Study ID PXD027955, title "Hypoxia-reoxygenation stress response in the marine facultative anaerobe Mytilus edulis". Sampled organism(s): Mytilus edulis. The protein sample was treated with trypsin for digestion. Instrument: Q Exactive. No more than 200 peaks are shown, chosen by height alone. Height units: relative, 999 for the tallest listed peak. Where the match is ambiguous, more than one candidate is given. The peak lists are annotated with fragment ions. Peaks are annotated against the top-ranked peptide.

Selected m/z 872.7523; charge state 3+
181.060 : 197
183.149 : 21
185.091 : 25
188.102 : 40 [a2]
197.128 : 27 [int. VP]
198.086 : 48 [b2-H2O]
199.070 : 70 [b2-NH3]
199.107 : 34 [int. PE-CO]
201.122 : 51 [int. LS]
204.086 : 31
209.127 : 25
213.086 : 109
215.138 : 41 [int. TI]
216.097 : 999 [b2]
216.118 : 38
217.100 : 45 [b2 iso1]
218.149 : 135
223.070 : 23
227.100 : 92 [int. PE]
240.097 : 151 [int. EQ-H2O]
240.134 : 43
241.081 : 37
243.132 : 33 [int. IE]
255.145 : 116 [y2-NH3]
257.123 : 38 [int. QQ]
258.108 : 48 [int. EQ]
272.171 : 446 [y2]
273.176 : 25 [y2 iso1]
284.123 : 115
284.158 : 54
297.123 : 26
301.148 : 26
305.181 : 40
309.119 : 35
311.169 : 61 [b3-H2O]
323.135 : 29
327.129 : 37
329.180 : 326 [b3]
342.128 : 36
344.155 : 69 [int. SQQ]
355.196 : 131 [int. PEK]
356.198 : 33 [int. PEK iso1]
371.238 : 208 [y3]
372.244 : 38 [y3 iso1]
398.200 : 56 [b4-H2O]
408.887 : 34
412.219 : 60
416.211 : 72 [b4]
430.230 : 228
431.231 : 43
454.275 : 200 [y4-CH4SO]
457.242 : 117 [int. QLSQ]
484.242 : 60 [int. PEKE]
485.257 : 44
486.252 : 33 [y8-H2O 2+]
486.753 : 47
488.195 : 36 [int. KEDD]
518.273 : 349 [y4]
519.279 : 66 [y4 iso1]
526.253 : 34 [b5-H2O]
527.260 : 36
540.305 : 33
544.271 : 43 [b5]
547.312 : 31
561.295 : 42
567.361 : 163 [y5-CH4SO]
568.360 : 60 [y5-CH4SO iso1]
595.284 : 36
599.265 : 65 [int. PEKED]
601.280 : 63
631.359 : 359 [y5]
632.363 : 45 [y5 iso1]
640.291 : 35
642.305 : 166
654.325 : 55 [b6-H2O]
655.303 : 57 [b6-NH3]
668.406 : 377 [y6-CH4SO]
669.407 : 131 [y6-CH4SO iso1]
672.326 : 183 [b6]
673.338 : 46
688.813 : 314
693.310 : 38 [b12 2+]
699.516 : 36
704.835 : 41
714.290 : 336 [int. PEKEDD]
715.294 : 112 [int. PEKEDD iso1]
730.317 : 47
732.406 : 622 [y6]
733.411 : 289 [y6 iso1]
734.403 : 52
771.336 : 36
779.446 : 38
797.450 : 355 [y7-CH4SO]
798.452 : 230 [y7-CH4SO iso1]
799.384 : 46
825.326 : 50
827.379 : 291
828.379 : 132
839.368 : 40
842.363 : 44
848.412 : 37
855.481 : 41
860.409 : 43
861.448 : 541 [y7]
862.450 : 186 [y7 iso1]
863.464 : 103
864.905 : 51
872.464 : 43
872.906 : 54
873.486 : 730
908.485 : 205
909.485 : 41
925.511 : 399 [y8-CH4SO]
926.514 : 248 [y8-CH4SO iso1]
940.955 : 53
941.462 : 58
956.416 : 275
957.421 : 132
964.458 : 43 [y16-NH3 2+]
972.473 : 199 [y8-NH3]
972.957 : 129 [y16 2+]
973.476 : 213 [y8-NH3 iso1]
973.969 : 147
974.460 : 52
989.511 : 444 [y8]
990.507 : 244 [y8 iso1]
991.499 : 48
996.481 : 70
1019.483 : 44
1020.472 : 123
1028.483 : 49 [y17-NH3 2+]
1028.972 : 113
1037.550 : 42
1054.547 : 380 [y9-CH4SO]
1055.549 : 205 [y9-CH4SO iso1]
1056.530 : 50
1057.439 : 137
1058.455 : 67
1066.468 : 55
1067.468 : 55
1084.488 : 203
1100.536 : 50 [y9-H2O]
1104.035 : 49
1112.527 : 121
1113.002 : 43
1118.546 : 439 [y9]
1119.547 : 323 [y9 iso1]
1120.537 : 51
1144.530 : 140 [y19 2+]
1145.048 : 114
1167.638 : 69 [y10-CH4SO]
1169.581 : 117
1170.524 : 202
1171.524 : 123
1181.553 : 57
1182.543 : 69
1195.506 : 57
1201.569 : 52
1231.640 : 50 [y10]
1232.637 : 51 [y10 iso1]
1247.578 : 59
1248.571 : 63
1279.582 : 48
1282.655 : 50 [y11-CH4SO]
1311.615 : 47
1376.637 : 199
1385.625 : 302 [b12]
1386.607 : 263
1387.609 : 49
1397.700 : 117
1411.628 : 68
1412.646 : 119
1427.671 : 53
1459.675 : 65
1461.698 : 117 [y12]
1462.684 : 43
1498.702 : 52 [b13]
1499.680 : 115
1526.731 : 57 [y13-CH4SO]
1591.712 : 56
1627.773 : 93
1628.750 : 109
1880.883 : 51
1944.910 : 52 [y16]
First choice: SQLSQQPEKEDDIEQETIM(+15.99)VPR
Certainty: very high
Could also be: none
Mods: oxidation on M19; Elemental formula: C108H178N30O43S; Calculated monoisotopic mass: 2615.2385 Da; Intensity explained: 59%; Cleavages seen: 15 of 21; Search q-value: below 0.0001; Protein: Large ribosomal subunit protein bL19m (MEDL_9361, A0A8S3QL13); Taxon: Mytilus edulis; Order not fixed by the main ion series: S1-Q2, P7-E10, P21-R22